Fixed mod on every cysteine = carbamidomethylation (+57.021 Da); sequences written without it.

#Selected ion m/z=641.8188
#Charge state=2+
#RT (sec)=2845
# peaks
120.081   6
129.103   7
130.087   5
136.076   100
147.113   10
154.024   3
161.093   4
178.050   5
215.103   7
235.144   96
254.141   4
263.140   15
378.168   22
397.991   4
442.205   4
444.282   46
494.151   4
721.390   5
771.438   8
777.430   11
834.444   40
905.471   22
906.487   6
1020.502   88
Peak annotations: y_1 +K = 147.11; y_4 +PSI = 444.28; y_8 = 834.44; y_9 +A = 905.47; y_10 +D = 1020.50; b_2 +YV = 263.14; b_3 +D = 378.17; y_1-H2O = 129.10; y_1-NH3 = 130.09; a_2 = 235.14; int VD = 215.10; immonium F = 120.08; immonium Y = 136.08
Interpretation: YVDAGGFEPSIK
Confidence in the match: 90%
Molecular formula: C59H87N13O19 | Precursor error: -0.8 ppm | Matched intensity: 89% | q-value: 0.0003 | Taxon: Aspergillus oryzae

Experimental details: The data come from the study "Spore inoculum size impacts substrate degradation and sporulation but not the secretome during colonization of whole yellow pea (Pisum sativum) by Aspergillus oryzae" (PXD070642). The study covers Lathyrus oleraceus and Aspergillus oryzae RIB40. The study asks how spore inoculum size affects solid-state fermentation of whole yellow pea by Aspergillus oryzae, grown for 7 days. Aqueous extracts of colonized peas from different inoculum sizes were compared by secretome proteomics, alongside enzyme assays, colonization, biomass loss and sporulation. Recorded for this sample: material: aqueous extract of colonized pea; time: 7 days; medium: whole yellow pea (solid-state fermentation). Peptides were generated by digestion with trypsin. Spectra from Orbitrap Exploris 480.